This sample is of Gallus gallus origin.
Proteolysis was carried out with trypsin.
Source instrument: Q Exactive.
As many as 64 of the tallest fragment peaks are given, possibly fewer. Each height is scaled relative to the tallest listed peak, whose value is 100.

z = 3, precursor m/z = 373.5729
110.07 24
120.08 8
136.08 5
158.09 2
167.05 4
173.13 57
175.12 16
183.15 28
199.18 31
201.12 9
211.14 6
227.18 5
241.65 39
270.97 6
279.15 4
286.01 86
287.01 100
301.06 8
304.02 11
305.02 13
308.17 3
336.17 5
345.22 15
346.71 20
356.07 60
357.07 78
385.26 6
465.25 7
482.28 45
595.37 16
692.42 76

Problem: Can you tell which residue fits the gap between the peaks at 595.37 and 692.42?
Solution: Observed difference: 97.05. Matching residue: proline (P). Residue mass: 97.05.

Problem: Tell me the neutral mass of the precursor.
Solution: Neutral mass: 1117.697 Da; formula: (m/z − 1.00728) × 3.

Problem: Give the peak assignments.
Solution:
175.12,y1 +R
345.22,y3 +GI
482.28,y4 +H
241.65,y4++
595.37,y5 +I
692.42,y6 +P
346.71,y6++
227.18,b2 +LL
158.09,y1-NH3
465.25,y4-NH3
199.18,a2
308.17,int(IHG)
110.07,Imm-H

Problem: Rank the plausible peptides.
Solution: LLSIPIHGIR, 0.99